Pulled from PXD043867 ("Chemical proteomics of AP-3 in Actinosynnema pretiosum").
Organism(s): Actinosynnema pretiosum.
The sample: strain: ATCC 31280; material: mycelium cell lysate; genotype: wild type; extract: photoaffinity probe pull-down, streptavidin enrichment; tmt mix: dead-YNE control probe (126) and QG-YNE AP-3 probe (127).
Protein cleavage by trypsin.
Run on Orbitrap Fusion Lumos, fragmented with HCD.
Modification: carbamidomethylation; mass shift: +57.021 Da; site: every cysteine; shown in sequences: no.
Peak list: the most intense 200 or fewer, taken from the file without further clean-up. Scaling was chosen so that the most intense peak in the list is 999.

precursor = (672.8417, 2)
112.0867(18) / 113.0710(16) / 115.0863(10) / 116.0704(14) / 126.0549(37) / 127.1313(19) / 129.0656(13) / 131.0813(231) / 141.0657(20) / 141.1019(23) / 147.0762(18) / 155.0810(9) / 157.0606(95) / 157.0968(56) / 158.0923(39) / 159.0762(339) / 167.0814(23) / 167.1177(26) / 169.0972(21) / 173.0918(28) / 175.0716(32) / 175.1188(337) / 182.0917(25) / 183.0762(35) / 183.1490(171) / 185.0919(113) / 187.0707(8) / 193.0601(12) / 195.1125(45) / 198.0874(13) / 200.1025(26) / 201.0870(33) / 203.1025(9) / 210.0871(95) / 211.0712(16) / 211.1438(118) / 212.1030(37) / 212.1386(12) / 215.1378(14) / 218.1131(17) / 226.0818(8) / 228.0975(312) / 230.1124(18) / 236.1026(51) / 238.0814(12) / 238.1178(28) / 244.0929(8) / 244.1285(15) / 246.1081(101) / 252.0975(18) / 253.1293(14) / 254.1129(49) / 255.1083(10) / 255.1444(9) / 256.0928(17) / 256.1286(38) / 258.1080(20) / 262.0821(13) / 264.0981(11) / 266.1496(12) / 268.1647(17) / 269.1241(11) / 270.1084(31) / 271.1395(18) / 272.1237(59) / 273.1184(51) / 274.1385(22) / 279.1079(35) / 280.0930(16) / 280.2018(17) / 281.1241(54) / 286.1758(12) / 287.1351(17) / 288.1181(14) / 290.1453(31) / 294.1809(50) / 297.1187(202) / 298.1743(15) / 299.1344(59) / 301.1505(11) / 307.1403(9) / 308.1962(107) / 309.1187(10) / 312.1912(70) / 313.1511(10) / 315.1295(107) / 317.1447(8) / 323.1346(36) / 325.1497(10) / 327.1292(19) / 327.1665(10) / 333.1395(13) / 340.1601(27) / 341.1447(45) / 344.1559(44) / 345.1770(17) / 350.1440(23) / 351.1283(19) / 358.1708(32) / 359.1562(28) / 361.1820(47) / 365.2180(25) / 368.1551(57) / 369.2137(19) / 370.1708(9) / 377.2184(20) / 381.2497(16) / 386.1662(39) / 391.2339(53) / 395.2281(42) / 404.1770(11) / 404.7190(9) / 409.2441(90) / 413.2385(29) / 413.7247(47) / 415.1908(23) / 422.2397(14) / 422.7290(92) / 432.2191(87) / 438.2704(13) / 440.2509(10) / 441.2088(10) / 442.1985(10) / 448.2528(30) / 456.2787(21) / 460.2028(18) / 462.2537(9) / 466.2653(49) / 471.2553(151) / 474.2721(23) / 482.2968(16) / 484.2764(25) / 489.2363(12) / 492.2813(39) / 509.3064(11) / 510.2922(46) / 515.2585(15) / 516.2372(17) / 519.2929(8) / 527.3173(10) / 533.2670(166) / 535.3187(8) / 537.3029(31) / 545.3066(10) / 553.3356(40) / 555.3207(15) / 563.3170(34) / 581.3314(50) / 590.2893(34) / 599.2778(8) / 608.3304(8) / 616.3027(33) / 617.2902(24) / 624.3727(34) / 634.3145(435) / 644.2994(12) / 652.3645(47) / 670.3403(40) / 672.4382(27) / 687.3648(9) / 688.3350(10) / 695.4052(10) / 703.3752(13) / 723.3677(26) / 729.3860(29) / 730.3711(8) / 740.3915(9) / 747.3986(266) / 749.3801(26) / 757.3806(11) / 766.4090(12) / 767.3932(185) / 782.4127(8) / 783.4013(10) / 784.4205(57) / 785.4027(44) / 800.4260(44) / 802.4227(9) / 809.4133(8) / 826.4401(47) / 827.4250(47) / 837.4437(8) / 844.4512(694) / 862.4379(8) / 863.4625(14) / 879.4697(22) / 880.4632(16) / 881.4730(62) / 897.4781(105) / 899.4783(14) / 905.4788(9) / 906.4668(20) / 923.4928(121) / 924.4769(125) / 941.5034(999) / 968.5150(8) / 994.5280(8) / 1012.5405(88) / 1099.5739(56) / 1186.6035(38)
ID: SASSAPPLTTAADR
Certainty: confident
Modifications: none | Molecular formula: C55H93N17O22 | Protein: SRPBCC domain-containing protein (KCV87_25035, A0AA45L3E4) | Peptide ends: one end was not made by the enzyme | Residues whose order the peaks leave open: S1-A2
Marked peaks:
175.1188 y_1
290.1453 y_2
361.1820 y_3
432.2191 y_4
533.2670 y_5
634.3145 y_6
747.3986 y_7
844.4512 y_8
422.7290 y_8^2+
941.5034 y_9
471.2553 y_9^2+
1012.5405 y_10
1099.5739 y_11
1186.6035 y_12
159.0762 b_2
246.1081 b_3
333.1395 b_4
404.1770 b_5
158.0923 y_1-NH3
273.1184 y_2-NH3
344.1559 y_3-NH3
415.1908 y_4-NH3
515.2585 y_5-H2O
516.2372 y_5-NH3
616.3027 y_6-H2O
617.2902 y_6-NH3
729.3860 y_7-H2O
730.3711 y_7-NH3
826.4401 y_8-H2O
827.4250 y_8-NH3
413.7247 y_8-H2O^2+
923.4928 y_9-H2O
924.4769 y_9-NH3
462.2537 y_9-H2O^2+
994.5280 y_10-H2O
141.0657 b_2-H2O
228.0975 b_3-H2O
315.1295 b_4-H2O
386.1662 b_5-H2O
131.0813 a_2
218.1131 a_3
141.1019 int(AP-CO)
147.0762 int(SS-CO)
155.0810 int(TA-H2O)
157.0606 int(SS-H2O)
167.1177 int(PP-CO)
169.0972 int(AP)
173.0918 int(TA)
175.0716 int(SS)
183.1490 int(PL-CO)
185.0919 int(TT-H2O)
187.0707 int(AD)
195.1125 int(PP)
203.1025 int(TT)
211.1438 int(PL)
215.1378 int(LT)
238.1178 int(SAP-H2O)
244.1285 int(TAA)
256.1286 int(SAP)
258.1080 int(AAD)
266.1496 int(APP)
274.1385 int(TTA)
294.1809 int(PLT-H2O)
308.1962 int(PPL)
312.1912 int(PLT)
317.1447 int(ASSA)
345.1770 int(TTAA)
359.1562 int(TAAD)
409.2441 int(PPLT)
413.2385 int(PLTT)
484.2764 int(PLTTA)
510.2922 int(PPLTT)
581.3314 int(PPLTTA)
112.0867 imm(R-NH3)